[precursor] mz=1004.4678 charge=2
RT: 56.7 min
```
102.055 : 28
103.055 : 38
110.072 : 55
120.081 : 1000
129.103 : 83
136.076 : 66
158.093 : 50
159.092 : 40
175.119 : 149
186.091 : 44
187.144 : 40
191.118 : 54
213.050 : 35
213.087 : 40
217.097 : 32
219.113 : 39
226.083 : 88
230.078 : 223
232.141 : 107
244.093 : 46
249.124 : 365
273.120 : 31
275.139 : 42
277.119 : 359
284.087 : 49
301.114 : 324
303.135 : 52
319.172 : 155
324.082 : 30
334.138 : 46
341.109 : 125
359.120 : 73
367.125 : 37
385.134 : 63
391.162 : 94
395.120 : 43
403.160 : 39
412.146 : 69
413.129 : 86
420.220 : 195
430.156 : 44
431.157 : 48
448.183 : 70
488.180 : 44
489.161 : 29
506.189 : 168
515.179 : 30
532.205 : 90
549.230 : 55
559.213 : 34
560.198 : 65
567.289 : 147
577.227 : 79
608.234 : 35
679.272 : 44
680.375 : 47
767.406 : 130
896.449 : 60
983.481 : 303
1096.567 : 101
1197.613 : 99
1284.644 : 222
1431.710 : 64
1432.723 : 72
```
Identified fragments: imm(F) at 120.081, a2+ at 249.124, b2+ at 277.119, NDA internal at 301.114, y9+ at 983.481, ND internal at 230.078, y12+ at 1284.644, y4+ at 420.220, b4+ at 506.189, y3+ at 319.172, y1+ at 175.119, y5+ at 567.289, y7+ at 767.406, END-H2O internal at 341.109, y2+ at 232.141, y10+ at 1096.567, y11+ at 1197.613, b3+ at 391.162, EN-H2O internal at 226.083, b5+ at 577.227, END internal at 359.120, y13+ iso1 at 1432.723, NDAF internal at 448.183, b5-NH3+ at 560.198, y13+ at 1431.710, y8+ at 896.449, a5+ at 549.230, AF-CO internal at 191.118, y1-NH3+ at 158.093, y6+ at 680.375, DAF internal at 334.138, EN internal at 244.093, ENDA internal at 430.156, b4-H2O+ at 488.180, AF internal at 219.113, b5-H2O+ at 559.213, b4-NH3+ at 489.161, imm(E) at 102.055
Possible sequences:
#1 FENDAFSTISESLFTSGR | firm
Mods: none
Elemental formula: C88H130N22O32
Calculated mass: 2006.9222 Da
Error: -0.5 ppm
Explained intensity: 81%
Cleavages seen: 16 of 17
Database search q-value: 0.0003
Precursor neutral mass: 2006.921 Da
Order not shown by the fragments: F1-E2

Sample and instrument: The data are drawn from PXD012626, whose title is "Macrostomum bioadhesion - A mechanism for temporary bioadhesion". The biological material was derived from Macrostomum lignano. Conditions of this sample: strain: DV1. Enzymatic digestion was performed using trypsin. Measured on Q Exactive (HCD).